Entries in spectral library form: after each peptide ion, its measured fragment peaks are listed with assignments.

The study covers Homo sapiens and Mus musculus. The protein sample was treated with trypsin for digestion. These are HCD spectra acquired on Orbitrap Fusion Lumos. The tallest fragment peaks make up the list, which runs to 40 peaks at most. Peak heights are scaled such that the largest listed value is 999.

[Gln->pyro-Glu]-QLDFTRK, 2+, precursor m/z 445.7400
> Mz 144.048 Int 156
> Mz 147.113 Int 189 (y1)
> Mz 173.129 Int 211
> Mz 178.277 Int 61
> Mz 197.129 Int 999 (a2)
> Mz 225.124 Int 331 (b2)
> Mz 235.108 Int 203
> Mz 267.164 Int 100 (y4-H2O(2+))
> Mz 276.169 Int 942 (y4(2+))
> Mz 303.214 Int 234 (y2)
> Mz 324.677 Int 83 (y5-H2O(2+))
> Mz 325.169 Int 78 (y5-NH3(2+))
> Mz 333.682 Int 670 (y5(2+))
> Mz 340.151 Int 276 (b3)
> Mz 341.018 Int 70
> Mz 359.029 Int 138
> Mz 386.251 Int 117 (y3-H2O)
> Mz 387.235 Int 95 (y3-NH3)
> Mz 390.225 Int 99 (y6(2+))
> Mz 404.262 Int 984 (y3)
> Mz 416.233 Int 80
> Mz 423.235 Int 157
> Mz 423.729 Int 65
> Mz 436.735 Int 279 (parent-H2O(2+))
> Mz 533.320 Int 78 (y4-H2O)
> Mz 534.304 Int 74 (y4-NH3)
> Mz 538.262 Int 184
> Mz 549.260 Int 121
> Mz 551.330 Int 872 (y4)
> Mz 566.985 Int 78
> Mz 567.320 Int 73
> Mz 595.348 Int 62
> Mz 618.346 Int 66
> Mz 648.346 Int 127 (y5-H2O)
> Mz 649.332 Int 105 (y5-NH3)
> Mz 666.357 Int 968 (y5)
> Mz 690.346 Int 159
> Mz 744.368 Int 192 (b6)
> Mz 762.378 Int 257
> Mz 789.419 Int 62
Match confidence: 99%

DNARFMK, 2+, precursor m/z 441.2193
> Mz 147.113 Int 653 (y1)
> Mz 185.056 Int 228
> Mz 202.082 Int 93 (a2)
> Mz 212.067 Int 87 (b2-H2O)
> Mz 230.077 Int 250 (b2)
> Mz 278.153 Int 151 (y2)
> Mz 288.648 Int 101
> Mz 321.653 Int 109
> Mz 326.684 Int 99 (y5(2+))
> Mz 330.167 Int 238
> Mz 375.192 Int 109 (y6-NH3(2+))
> Mz 383.705 Int 801 (y6(2+))
> Mz 389.190 Int 149
> Mz 425.222 Int 86 (y3)
> Mz 432.213 Int 111 (parent-H2O(2+))
> Mz 432.706 Int 300 (parent-NH3(2+))
> Mz 457.216 Int 478 (b4)
> Mz 477.269 Int 90
> Mz 524.265 Int 100
> Mz 527.668 Int 92
> Mz 530.872 Int 587
> Mz 531.072 Int 835
> Mz 531.273 Int 395
> Mz 531.473 Int 123
> Mz 576.288 Int 293 (a5)
> Mz 581.323 Int 227 (y4)
> Mz 587.257 Int 130 (b5-NH3)
> Mz 592.301 Int 93
> Mz 604.284 Int 802 (b5)
> Mz 620.297 Int 193
> Mz 634.349 Int 114
> Mz 635.334 Int 138 (y5-NH3)
> Mz 652.359 Int 760 (y5)
> Mz 707.329 Int 712 (a6)
> Mz 718.297 Int 168 (b6-NH3)
> Mz 735.324 Int 999 (b6)
> Mz 752.350 Int 122
> Mz 753.334 Int 266
> Mz 766.401 Int 102 (y6)
> Mz 777.370 Int 287
Match confidence: 99%

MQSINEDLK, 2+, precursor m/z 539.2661
> Mz 143.118 Int 115
> Mz 145.097 Int 71
> Mz 147.113 Int 96 (y1)
> Mz 149.074 Int 144
> Mz 171.113 Int 74
> Mz 173.092 Int 68
> Mz 173.129 Int 262 (internal SI-CO)
> Mz 201.124 Int 78 (internal SI)
> Mz 243.080 Int 116 (b2-NH3)
> Mz 254.150 Int 88
> Mz 260.107 Int 229 (b2)
> Mz 260.197 Int 168 (y2)
> Mz 359.120 Int 56 (internal NED)
> Mz 375.224 Int 60 (y3)
> Mz 464.741 Int 101 (y8-H2O(2+))
> Mz 482.668 Int 171
> Mz 482.869 Int 209
> Mz 483.069 Int 105
> Mz 500.302 Int 91
> Mz 541.557 Int 102
> Mz 541.808 Int 129
> Mz 559.237 Int 55
> Mz 571.618 Int 79
> Mz 604.641 Int 59
> Mz 618.310 Int 179 (y5)
> Mz 628.320 Int 68
> Mz 673.436 Int 66
> Mz 684.365 Int 54
> Mz 731.394 Int 128 (y6)
> Mz 747.407 Int 59
> Mz 774.484 Int 80
> Mz 818.426 Int 999 (y7)
> Mz 856.923 Int 182
> Mz 876.450 Int 186
> Mz 902.542 Int 63
> Mz 906.457 Int 61
> Mz 929.458 Int 238 (y8-NH3)
> Mz 941.976 Int 56
> Mz 946.484 Int 130 (y8)
> Mz 999.594 Int 149
Match confidence: 99%

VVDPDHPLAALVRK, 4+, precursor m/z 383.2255
> Mz 169.097 Int 173
> Mz 171.149 Int 589 (a2)
> Mz 183.149 Int 146
> Mz 185.092 Int 110
> Mz 187.108 Int 179 (internal VD-CO)
> Mz 195.077 Int 99
> Mz 199.144 Int 120 (b2)
> Mz 215.103 Int 149 (internal VD)
> Mz 253.093 Int 191 (internal DH)
> Mz 258.187 Int 102 (y4(2+))
> Mz 266.648 Int 374
> Mz 274.188 Int 94
> Mz 293.706 Int 91 (y5(2+))
> Mz 324.161 Int 160
> Mz 350.146 Int 344 (internal PDH)
> Mz 387.272 Int 76
> Mz 402.283 Int 377 (y3)
> Mz 406.244 Int 179 (y11(3+))
> Mz 434.293 Int 250 (y8(2+))
> Mz 437.178 Int 76
> Mz 458.309 Int 91
> Mz 465.173 Int 134 (internal DPDH)
> Mz 493.817 Int 157
> Mz 502.822 Int 270 (y9(2+))
> Mz 515.367 Int 379 (y4)
> Mz 529.346 Int 113
> Mz 560.335 Int 111 (y10(2+))
> Mz 586.404 Int 446 (y5)
> Mz 599.857 Int 119 (y11-H2O(2+))
> Mz 608.862 Int 372 (y11(2+))
> Mz 631.320 Int 84 (internal PDHPLA)
> Mz 657.441 Int 619 (y6)
> Mz 666.376 Int 107 (y12(2+))
> Mz 675.310 Int 82
> Mz 702.357 Int 82
> Mz 739.482 Int 178
> Mz 746.347 Int 100
> Mz 770.525 Int 185 (y7)
> Mz 817.384 Int 88
> Mz 867.577 Int 999 (y8)
Match confidence: 99%